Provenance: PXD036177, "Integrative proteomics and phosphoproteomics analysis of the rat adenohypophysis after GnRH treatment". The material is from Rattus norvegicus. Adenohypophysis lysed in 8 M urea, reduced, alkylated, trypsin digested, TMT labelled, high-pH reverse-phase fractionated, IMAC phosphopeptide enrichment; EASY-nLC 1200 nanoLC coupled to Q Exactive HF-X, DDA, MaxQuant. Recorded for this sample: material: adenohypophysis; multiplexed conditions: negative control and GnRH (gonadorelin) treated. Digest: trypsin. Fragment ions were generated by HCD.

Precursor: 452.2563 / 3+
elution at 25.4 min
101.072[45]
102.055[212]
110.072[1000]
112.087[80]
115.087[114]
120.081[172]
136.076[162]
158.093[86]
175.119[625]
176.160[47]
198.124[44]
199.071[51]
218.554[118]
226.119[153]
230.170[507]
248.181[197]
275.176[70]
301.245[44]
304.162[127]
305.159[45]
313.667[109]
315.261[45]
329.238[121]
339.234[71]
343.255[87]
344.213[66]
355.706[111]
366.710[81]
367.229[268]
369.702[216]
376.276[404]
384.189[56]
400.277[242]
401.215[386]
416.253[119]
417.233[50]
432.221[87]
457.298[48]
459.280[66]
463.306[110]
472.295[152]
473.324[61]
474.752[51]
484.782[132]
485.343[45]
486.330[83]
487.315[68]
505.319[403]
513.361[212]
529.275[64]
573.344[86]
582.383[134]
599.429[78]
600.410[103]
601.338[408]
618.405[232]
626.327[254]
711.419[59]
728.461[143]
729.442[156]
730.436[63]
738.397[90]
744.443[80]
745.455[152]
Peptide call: [+229.1629]-VALSEPQPER [0.99]
Modifications: a TMT 6/10/11-plex tag on the N-terminus
Molecular formula: C56[13C]4H100N15[15N]O19
Error: +1.1 ppm
Explained intensity: 35%
Measured neutral mass: 1353.747 Da
Matched peaks:
175.119,y1
304.162,y2
401.215,y3
529.275,y4
626.327,y5
313.667,y5^2
329.238,b1
400.277,b2
513.361,b3
729.442,b5
158.093,y1-NH3
384.189,y3-NH3
582.383,b4-H2O
711.419,b5-H2O
301.245,a1
101.072,Q immonium
102.055,E immonium
112.087,R-NH3 immonium
230.170,whole tag